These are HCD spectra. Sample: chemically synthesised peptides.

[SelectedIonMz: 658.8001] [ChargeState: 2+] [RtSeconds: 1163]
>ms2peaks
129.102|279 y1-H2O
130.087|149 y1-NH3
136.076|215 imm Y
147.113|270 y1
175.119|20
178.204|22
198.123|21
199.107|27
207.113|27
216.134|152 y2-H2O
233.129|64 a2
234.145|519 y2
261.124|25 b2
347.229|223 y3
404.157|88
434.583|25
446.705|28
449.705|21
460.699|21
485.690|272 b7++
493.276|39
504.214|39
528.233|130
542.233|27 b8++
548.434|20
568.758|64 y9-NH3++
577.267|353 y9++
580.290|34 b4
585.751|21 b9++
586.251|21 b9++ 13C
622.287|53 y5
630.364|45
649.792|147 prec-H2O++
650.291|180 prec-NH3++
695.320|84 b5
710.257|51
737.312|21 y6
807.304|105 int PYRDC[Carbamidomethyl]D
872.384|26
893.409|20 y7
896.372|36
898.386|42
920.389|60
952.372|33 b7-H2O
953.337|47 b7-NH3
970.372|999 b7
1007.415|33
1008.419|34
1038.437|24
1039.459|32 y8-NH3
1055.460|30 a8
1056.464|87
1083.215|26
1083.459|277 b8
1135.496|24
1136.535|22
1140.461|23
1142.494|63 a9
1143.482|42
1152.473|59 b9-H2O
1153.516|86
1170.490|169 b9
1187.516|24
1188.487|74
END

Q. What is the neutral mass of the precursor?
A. In daltons, 1315.586, from (m/z − 1.00728) × 2.

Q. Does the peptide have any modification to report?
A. Reportable modification: yes; carbamidomethylation on C6.

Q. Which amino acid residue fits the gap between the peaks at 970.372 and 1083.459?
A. Gap of 113.087 observed, consistent with residue mass 113.084 for leucine or isoleucine (L/I).

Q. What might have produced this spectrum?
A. YPYRDC[Carbamidomethyl]DISK (prob. 0.99)

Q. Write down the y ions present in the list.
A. y1, y2, y3, y5, y6, y7 and y9.

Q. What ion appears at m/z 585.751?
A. Assignment for m/z 585.751: b9++, i.e. the first 9 residues (YPYRDCDIS), charge 2+.

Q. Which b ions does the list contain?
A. b2, b4, b5, b7, b8 and b9.